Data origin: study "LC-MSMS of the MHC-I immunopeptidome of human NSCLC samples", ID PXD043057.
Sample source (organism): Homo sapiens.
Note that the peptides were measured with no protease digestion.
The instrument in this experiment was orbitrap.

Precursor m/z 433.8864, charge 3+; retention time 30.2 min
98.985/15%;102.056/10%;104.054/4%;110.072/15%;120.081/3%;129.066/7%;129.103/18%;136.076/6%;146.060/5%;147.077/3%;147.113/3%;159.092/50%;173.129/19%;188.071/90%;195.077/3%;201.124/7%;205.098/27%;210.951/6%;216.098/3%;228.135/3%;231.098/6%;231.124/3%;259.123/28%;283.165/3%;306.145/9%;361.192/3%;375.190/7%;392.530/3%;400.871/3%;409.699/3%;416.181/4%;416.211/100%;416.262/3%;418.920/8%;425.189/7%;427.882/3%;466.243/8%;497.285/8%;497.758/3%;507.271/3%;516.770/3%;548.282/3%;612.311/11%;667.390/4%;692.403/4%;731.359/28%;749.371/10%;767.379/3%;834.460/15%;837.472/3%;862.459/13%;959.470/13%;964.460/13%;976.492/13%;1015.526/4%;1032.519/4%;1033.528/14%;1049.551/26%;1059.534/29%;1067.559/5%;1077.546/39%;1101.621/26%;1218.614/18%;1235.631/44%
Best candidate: EESRKHINTW
Chance of being right: 0.90
Mods: none | Molecular formula: C56H86N18O18 | Theoretical neutral mass: 1298.6367 Da | Bonds covered: 3 of 9 | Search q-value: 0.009 | Measured neutral mass: 1298.637 Da | Order taken from the database: E1-H6, I7-N8
Assignments:
102.056 a1
110.072 imm H
159.092 imm W
205.098 y1
231.098 a2
306.145 y2
375.190 b6-H2O²⁺
427.882 precursor-H2O³⁺
466.243 int. HINT
497.758 b8²⁺
548.282 b9²⁺
612.311 b5-H2O
749.371 b6-H2O
767.379 b6
862.459 b7-H2O
976.492 b8-H2O
1077.546 b9-H2O